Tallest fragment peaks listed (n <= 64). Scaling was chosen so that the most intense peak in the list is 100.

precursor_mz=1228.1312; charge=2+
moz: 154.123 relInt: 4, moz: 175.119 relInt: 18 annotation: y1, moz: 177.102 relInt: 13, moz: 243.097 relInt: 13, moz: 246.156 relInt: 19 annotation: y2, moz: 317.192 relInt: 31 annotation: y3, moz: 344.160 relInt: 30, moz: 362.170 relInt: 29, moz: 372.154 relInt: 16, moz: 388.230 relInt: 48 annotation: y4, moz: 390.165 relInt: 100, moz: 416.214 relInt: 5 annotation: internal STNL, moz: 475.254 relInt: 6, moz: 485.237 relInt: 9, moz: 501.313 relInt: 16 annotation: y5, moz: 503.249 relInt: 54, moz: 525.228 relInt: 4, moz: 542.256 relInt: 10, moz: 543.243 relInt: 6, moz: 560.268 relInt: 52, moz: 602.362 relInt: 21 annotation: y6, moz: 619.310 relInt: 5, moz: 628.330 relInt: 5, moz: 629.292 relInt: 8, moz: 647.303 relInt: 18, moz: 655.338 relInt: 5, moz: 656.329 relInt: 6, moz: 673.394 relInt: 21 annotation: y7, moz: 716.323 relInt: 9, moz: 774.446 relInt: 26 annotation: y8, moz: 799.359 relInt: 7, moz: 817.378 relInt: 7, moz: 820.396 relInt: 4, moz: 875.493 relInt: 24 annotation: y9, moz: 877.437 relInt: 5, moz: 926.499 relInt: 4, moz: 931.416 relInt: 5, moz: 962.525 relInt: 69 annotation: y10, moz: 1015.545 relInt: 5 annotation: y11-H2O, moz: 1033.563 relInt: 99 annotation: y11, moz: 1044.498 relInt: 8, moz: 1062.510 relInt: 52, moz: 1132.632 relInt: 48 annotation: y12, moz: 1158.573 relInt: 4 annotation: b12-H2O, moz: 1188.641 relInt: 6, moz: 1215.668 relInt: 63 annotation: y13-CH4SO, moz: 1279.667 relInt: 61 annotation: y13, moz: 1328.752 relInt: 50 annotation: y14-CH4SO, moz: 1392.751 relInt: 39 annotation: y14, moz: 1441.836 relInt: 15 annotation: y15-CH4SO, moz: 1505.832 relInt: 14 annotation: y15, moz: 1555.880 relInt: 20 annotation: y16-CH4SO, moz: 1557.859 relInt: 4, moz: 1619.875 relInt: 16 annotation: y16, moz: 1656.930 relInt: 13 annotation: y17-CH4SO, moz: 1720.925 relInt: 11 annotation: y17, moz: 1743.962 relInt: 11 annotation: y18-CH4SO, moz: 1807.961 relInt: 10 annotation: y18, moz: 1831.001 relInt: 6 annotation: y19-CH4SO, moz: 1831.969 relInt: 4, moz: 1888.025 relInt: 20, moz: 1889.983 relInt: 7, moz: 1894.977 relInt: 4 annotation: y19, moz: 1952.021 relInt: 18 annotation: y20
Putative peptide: ADGFIGSSTNLIM[+15.9949]VASTTATLAAAR
Confidence: 99%
Modifications: oxidation on M13
Molecular formula: C104H175N29O37S
Calculated monoisotopic mass: 2454.2424 Da
Precursor mass error: +2.2 ppm
Explained intensity: 60%
Cleavages seen: 20 of 24
Protein match: Photosystem I reaction center subunit psaK, chloroplastic (PSAK, P14225)
Measured neutral mass: 2454.248 Da

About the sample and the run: The sample was taken from Chlamydomonas reinhardtii. Cell lysis, protein N-termini and lysines butyrylated with light (wild type) or heavy 13C4 (mutant) NHS-butyrate, 1:1 mixing, ArgC-like trypsin digestion, SCX N-terminal peptide enrichment, methionine oxidation; nanoLC C18, Q Exactive HF DDA top-8. Proteins were proteolysed with trypsin. Peptides were fragmented with HCD and the spectra were recorded on Q Exactive HF.